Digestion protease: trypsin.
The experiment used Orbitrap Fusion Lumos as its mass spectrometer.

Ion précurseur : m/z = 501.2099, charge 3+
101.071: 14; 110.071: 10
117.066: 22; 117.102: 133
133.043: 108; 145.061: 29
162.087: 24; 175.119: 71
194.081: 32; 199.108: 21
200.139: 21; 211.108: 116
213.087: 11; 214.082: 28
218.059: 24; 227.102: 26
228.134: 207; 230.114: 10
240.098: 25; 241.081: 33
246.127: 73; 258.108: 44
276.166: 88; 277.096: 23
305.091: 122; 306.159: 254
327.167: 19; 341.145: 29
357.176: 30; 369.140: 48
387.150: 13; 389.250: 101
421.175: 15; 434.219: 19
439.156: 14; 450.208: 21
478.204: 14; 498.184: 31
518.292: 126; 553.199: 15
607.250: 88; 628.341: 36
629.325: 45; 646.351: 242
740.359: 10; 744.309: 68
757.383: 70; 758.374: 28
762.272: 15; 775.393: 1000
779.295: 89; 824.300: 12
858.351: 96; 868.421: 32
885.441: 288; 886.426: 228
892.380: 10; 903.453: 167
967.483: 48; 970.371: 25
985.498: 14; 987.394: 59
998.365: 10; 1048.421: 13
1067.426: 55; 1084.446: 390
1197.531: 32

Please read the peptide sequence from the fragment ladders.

Precursor at m/z 501.2099 and 3+, hence neutral mass 1500.608 Da.

y ions in order from the C-terminus, measured from water plus a proton (19.018):
y1 175.119: +156.101 = R
y2 306.159: +131.040 = M
y(n) 607.250: +301.091 = a gap that fits D + W (order open)
y(n) 744.309: +137.059 = H
y(n) 858.351: +114.042 = N
y(n) 987.394: +129.043 = E
y(n) 1084.446: +97.052 = P
y(n) 1197.531: +113.085 = L/I
MH+ exceeds the last y ion by 304.08, corresponding to residues left unassigned

From a start of one proton (1.007), the b ions read from the N-terminal end:
b2 145.061: +144.054 = a gap that fits G + S (order open)
b3 305.091: +160.030 = C(+57.02)

The steps fix [144.054 Da]C(cam)LPENH[301.091 Da]MR, where a mass stands for residues that they leave open. L stands for leucine or isoleucine, which have the same mass.

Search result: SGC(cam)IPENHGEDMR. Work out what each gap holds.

The gap of 144.054 is SG, calculated 144.053.
The gap of 301.091 is GED, calculated 301.091.
The whole peptide comes to 1500.609 Da, against 1500.608 measured.

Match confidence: very strong, 99%
Fragment ions:
  175.119 y1+
  306.159 y2+
  607.250 y5+
  744.309 y6+
  858.351 y7+
  987.394 y8+
  1084.446 y9+
  1197.531 y10+
  145.061 b2+
  305.091 b3+
  970.371 y8-NH3+
  1067.426 y9-NH3+
  117.066 a2+
  277.096 a3+
  341.145 int(PEN)
  439.156 int(HGED)
  478.204 int(PENH)
  110.071 Imm-H
  133.043 Imm-C(cam)